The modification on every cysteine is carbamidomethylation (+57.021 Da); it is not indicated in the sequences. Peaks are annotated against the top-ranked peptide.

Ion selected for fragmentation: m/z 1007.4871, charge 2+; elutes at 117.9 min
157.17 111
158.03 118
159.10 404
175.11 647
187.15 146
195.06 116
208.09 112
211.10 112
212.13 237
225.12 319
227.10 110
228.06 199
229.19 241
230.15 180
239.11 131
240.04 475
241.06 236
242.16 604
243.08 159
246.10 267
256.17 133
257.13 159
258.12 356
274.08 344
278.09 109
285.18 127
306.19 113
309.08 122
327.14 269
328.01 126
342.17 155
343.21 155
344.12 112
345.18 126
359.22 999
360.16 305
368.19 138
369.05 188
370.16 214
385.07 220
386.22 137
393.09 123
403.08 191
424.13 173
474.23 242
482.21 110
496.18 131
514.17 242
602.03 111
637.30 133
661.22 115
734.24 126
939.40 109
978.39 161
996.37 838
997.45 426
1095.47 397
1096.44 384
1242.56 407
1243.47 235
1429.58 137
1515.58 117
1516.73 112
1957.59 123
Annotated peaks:
y1 +R 175.11
y2 +A 246.10
y3 +L 359.22
y4 +D 474.23
y5 +Y 637.30
y8 +TSN 939.40
y9 +G 996.37
y10 +V 1095.47
y11 +F 1242.56
y13 +SW 1515.58
b2 +LQ 242.16
b3 +Q 370.16
y1-NH3 158.03
y2-H2O 228.06
y6-NH3 734.24
y9-H2O 978.39
b2-NH3 225.12
b4-NH3 482.21
a3 or y3-NH3 342.17
imm. W 159.10
y3 13C 360.16
y9 13C 997.45
y11 13C 1243.47
y13 13C 1516.73
Assignment: LQQESWFVGTSNYDLAR - confident
Calculated mass: 2012.9592 Da | Precursor error: +0.2 ppm | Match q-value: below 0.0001 | Protein match: Nicotinate phosphoribosyltransferase (pncB, Q8XDE8) | Protein positions: 192-208 | Order not shown by the fragments: L1-Q2, S5-W6, T10-N12

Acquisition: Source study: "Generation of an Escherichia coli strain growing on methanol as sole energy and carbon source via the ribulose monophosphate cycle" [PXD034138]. The sample was taken from Escherichia coli. Sample details: material: cells. Digestion: trypsin. Tandem mass spectra were obtained on Orbitrap Fusion Lumos. Fragment m/z values are accurate only to about 0.5.